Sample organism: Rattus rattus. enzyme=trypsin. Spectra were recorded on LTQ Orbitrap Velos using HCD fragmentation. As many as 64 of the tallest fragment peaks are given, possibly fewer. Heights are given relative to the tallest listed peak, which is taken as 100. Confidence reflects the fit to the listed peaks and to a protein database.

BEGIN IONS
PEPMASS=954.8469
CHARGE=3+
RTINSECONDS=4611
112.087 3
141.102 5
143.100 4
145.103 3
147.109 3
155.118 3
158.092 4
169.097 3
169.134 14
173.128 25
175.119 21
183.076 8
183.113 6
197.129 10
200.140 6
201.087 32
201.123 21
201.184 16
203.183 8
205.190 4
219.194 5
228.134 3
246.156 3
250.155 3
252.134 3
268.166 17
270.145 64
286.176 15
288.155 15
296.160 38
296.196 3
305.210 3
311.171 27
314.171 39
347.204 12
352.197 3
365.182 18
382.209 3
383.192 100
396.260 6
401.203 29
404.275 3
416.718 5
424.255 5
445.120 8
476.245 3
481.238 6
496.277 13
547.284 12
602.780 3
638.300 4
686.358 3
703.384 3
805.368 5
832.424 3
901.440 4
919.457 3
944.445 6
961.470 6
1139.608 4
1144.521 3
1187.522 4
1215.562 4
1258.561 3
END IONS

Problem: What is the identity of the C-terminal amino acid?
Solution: R, arginine.

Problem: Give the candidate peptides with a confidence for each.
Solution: (ac)-ASLSLAPVNIFK(itraq8)AGADEERAETAR
Conf.: 99%

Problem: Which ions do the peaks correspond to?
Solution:
112.087  immonium R-NH3
141.102  internal-AP-CO
158.092  y1-NH3
169.097  internal-AP
169.134  internal-PV-CO
173.128  internal-SL-CO
175.119  y1
183.076  b2-H2O
183.113  internal-SL-H2O
197.129  internal-PV
200.140  internal-NI-CO
201.087  b2
201.123  internal-SL
228.134  internal-NI
246.156  y2
268.166  internal-APV
270.145  internal-SLS-H2O
286.176  a3
288.155  internal-SLS
296.160  b3-H2O
305.210  tag ion
311.171  internal-PVN
314.171  b3
347.204  y3
352.197  y6 2+
382.209  internal-APVN
383.192  b4-H2O
401.203  b4
416.718  y7 2+
424.255  internal-PVNI
476.245  y4
481.238  y8 2+
496.277  b5-H2O
547.284  y5
602.780  y11 2+
638.300  y12 2+
686.358  y6-NH3
703.384  y6
832.424  y7
944.445  y8-NH3
961.470  y8
1139.608  y18 2+
1187.522  y11-NH3
1258.561  y12-NH3

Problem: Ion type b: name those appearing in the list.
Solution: b2, b3 and b4.

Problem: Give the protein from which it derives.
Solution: T-complex protein 1 subunit beta (Cct2, Q5XIM9, Rattus norvegicus), residues 2 to 25.

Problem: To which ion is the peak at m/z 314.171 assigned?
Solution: What appears at m/z 314.171 is b3, namely the first 3 residues (ASL), charge 1+.